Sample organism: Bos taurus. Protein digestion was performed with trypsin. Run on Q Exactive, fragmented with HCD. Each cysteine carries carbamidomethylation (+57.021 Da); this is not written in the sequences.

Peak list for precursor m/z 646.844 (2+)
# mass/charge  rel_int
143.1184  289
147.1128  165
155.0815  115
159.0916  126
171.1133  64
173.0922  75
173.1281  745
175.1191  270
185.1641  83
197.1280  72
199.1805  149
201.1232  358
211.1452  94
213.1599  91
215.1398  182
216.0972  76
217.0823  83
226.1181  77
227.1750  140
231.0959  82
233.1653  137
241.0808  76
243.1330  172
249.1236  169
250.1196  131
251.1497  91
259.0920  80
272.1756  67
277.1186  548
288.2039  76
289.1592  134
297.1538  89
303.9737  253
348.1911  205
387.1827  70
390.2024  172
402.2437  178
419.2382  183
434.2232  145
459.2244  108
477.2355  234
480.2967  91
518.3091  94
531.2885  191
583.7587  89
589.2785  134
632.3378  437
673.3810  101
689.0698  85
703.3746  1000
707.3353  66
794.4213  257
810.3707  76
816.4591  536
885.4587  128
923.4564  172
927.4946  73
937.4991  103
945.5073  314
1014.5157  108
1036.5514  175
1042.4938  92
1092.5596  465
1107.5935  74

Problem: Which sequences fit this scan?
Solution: SIFEIATELNR - very strong, 99%

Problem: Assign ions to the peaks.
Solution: 155.0815 is int AT-H2O, 173.0922 is int AT, 173.1281 is a2, 175.1191 is y1, 201.1232 is b2, 215.1398 is int EI-CO, 231.0959 is int TE, 243.1330 is int EI, 249.1236 is int FE-CO, 277.1186 is int FE, 289.1592 is y2, 348.1911 is b3, 390.2024 is int IFE, 402.2437 is y3, 459.2244 is b4-H2O, 477.2355 is b4, 531.2885 is y4, 632.3378 is y5, 703.3746 is y6, 816.4591 is y7, 927.4946 is y8-H2O, 945.5073 is y8, 1092.5596 is y9

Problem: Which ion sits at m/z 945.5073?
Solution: That peak, m/z 945.5073, is y8: the last 8 residues (EIATELNR), charge 1+.

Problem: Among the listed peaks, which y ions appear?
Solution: y1, y2, y3, y4, y5, y6, y7, y8 and y9.

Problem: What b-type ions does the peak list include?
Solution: b2, b3 and b4.

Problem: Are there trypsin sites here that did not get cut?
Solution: No missed sites.